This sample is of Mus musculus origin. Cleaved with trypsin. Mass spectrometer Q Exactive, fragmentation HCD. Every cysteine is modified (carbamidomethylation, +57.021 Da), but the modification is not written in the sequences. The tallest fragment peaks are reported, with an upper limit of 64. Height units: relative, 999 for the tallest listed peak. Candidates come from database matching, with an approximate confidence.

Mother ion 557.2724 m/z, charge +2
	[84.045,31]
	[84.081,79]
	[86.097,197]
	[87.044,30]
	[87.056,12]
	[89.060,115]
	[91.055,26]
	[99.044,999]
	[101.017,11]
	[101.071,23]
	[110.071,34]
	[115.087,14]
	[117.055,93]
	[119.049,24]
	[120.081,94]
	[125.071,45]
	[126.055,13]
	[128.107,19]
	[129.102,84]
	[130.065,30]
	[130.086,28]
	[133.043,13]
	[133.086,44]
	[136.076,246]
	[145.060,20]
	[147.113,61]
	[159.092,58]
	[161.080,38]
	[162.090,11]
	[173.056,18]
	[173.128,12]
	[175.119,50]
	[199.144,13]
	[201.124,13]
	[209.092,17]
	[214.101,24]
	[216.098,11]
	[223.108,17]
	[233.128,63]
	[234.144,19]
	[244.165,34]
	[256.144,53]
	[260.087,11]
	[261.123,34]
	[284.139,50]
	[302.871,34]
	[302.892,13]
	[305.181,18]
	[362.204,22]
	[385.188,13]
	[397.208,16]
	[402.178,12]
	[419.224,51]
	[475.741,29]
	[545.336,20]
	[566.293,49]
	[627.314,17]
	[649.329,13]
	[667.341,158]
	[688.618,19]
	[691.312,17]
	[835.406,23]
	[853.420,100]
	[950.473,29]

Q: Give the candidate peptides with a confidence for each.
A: YPWTFGGGTK [near certain]

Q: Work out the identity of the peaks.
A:
y1 147.113
y3 305.181
y4 362.204
y5 419.224
y6 566.293
y7 667.341
y8 853.420
y9 950.473
y9++ 475.741
b2 261.123
y1-H2O 129.102
y1-NH3 130.086
y7-H2O 649.329
y8-H2O 835.406
a2 233.128
internal GGT 216.098
internal PWT 385.188
imm. K-NH3 84.081
imm. F 120.081
imm. Y 136.076
imm. W 159.092